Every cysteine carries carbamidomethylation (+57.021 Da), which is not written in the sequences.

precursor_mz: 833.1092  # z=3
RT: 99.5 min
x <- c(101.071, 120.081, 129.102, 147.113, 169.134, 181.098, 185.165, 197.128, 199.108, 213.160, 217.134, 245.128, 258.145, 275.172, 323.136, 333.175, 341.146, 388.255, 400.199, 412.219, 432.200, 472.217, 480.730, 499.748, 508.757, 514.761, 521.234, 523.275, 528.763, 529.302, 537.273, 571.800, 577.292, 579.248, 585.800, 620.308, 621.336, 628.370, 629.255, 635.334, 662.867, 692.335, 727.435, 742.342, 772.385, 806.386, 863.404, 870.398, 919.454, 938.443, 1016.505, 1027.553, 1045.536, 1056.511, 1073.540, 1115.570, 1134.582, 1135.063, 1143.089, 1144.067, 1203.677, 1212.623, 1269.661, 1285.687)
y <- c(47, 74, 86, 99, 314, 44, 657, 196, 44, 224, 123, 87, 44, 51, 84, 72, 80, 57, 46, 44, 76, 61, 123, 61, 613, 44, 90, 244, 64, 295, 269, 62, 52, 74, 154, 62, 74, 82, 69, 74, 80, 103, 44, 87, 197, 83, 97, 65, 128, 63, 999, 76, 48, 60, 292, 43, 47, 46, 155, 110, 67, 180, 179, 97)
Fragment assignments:
1016.505,y9
185.165,a2
508.757,y9²⁺
169.134,internal PV-CO
213.160,b2
772.385,y7
197.128,internal PV
1212.623,y11
1143.089,y21²⁺
919.454,y8
217.134,internal PF-CO
692.335,internal PSQEHL
147.113,y1
1285.687,b12
245.128,internal PF
129.102,y1-H2O
120.081,imm F
629.255,internal PFTN(-nh3)GE
499.748,y9-H2O²⁺
388.255,y3
275.172,y2
101.071,imm Q
258.145,y2-NH3
1115.570,y10
Likeliest peptide: VIPSQEHLNGPLPVPFTN(-nh3)GEIQK - very low, 35%
Observed mass: 2496.306 Da

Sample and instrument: Species listed for the study: Homo sapiens and Mus musculus. The sample: material: pancreatic islets. Digested with trypsin. Instrument and fragmentation method: Q Exactive, HCD.